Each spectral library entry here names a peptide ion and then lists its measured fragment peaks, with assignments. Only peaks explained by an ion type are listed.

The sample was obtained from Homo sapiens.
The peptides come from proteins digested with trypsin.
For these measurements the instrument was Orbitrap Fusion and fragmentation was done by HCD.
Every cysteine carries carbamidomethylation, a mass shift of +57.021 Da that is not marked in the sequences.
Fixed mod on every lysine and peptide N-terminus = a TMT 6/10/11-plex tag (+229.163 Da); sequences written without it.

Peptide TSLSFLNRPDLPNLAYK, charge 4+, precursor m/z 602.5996
120.0808 14 F immonium
136.0756 12 Y immonium
212.1031 8 internal-PN
230.1701 9 tag ion
376.2755 42 y1
539.3392 75 y2
574.8353 4 b8++
600.3510 4 b4-H2O
610.3763 32 y3
618.3653 4 b4
680.8749 51 b10++
737.4173 49 b11++
765.4365 7 b5
834.4526 3 b13-NH3++
837.5040 3 y5
842.9650 100 b13++
899.5066 10 b14++
935.0263 7 b15++
Confidence: confident

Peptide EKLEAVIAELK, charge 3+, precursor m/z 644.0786
230.1704 23 tag ion
376.2759 38 y1
479.8029 42 b4++
489.3603 30 y2
515.3215 68 b5++
564.8558 100 b6++
618.4036 34 y3
621.3984 58 b7++
638.0763 9 parent-H2O+++
638.4093 16 parent-NH3+++
656.9164 32 b8++
689.4407 77 y4
721.4383 29 b9++
802.5255 38 y5
901.5963 9 y6
972.6346 11 y7
1029.6370 8 b5
1128.7051 10 b6
Confidence: confident

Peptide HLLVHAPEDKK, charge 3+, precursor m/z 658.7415
110.0713 27 H immonium
230.1701 81 tag ion
367.2293 49 b1
367.2696 52 y2++
376.2758 20 y1
415.2659 23 b5++
450.7852 17 b6++
480.3135 50 b2
537.8320 92 y5++
573.3502 61 y6++
593.3977 54 b3
641.8804 57 y7++
691.4112 27 y8++
692.4673 78 b4
747.9570 36 y9++
804.4983 36 y10++
829.5262 34 b5
900.5596 39 b6
1074.6559 100 y5
1145.6959 27 y6
1241.6879 19 b9
1282.7462 16 y7
Confidence: confident

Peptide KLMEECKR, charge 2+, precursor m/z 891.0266
175.1189 11 y1
230.1701 17 tag ion
587.4285 16 b1
692.4085 12 y3
700.5118 6 b2
803.4465 8 y4-H2O
821.4517 13 y4
831.5551 5 b3
882.0150 20 parent-H2O++
882.5121 100 parent-NH3++
960.5998 9 b4
1081.5317 9 y6
1089.6392 12 b5
1194.6183 18 y7
Confidence: confident

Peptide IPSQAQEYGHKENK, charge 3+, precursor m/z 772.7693
230.1701 43 tag ion
315.2588 26 a1
343.2539 51 b1
376.2752 6 y1
490.3181 5 y2
557.3428 5 y5++
585.8526 4 y6++
619.3610 5 y3
658.6865 6 y13+++
667.3870 9 y7++
731.9083 4 y8++
766.7612 5 parent-H2O+++
767.0973 12 parent-NH3+++
831.4561 6 y10++
849.4760 3 b11++
938.9961 4 y12++
976.6244 5 y4
978.5197 6 y13-H2O++
979.0179 9 y13-NH3++
983.5377 5 b7
987.5260 100 y13++
1170.6932 5 y6
Confidence: confident

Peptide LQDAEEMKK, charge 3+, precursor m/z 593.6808
230.1702 100 tag ion
315.2595 13 a1
343.2539 28 b1
376.2755 50 y1
432.7908 32 y3++
497.3119 28 y4++
586.3400 83 b3
588.0116 16 parent-NH3+++
597.3528 80 y6++
654.8652 17 y7++
702.3782 13 b8++
718.8952 48 y8++
786.4198 16 b5
915.4619 17 b6
Confidence: confident